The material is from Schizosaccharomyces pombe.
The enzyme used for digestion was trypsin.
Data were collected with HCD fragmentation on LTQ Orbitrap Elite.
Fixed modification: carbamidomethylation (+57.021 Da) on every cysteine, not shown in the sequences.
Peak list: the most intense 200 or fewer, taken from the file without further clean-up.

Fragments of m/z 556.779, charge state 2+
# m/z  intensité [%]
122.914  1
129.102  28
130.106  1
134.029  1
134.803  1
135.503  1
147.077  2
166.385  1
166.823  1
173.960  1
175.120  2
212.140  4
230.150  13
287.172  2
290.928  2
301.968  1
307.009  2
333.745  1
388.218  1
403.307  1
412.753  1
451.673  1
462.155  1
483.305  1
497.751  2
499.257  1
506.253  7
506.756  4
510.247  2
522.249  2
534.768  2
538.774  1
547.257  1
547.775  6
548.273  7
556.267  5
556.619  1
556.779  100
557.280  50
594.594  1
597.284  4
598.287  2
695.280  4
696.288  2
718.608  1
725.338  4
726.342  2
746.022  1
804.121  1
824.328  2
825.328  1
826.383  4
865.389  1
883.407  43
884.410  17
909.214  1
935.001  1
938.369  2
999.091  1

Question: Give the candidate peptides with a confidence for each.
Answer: TKGTQSFGMR
Confidence: 0.99

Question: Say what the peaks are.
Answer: 175.120 y1 +R, 510.247 y4 +FGM, 597.284 y5 +S, 725.338 y6 +Q, 826.383 y7 +T, 883.407 y8 +G, 506.253 y9(2+) +K, 230.150 b2 +TK, 287.172 b3 +G, 388.218 b4 +T, 865.389 y8-H2O, 212.140 b2-H2O, 499.257 b5-NH3, 547.775 prec-H2O(2+), 548.273 prec-NH3(2+), 556.779 prec(2+), 506.756 y9(2+) iso1, 557.280 prec(2+) iso1, 598.287 y5 iso1, 726.342 y6 iso1, 884.410 y8 iso1